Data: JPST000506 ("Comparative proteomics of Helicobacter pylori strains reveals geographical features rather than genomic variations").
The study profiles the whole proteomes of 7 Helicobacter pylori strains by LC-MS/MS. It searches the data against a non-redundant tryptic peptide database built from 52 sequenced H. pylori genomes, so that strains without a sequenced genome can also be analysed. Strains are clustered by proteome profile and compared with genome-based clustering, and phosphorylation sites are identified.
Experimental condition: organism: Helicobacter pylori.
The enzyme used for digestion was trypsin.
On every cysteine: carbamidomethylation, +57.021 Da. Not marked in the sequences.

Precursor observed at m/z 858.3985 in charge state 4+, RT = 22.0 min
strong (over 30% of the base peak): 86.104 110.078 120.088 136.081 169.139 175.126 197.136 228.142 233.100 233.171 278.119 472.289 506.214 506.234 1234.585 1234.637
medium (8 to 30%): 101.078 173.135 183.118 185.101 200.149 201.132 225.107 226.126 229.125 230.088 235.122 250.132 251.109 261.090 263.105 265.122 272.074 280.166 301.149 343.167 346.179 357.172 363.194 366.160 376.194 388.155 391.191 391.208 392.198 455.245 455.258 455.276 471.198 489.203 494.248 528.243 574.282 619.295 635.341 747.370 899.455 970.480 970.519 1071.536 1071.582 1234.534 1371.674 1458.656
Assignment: YNIDIQPVFIDFNDDYSHYTATYYPSIR (confidence 90%)
Modifications: none | Chemical formula: C160H220N36O49 | Theoretical neutral mass: 3429.5830 Da | Mass error: -5.3 ppm | Backbone bonds with an ion: 11 of 27 | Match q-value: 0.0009 | Precursor neutral mass: 3429.565 Da
Assignments: 472.289 -> y4 | 635.341 -> y5 | 899.455 -> y7 | 970.480 -> y8 | 1071.536 -> y9 | 1234.585 -> y10 | 1371.674 -> y11 | 391.191 -> b3 | 506.234 -> b4 | 619.295 -> b5 | 747.370 -> b6 | 455.258 -> y4-NH3 | 261.090 -> b2-NH3 | 489.203 -> b4-NH3 | 363.194 -> a3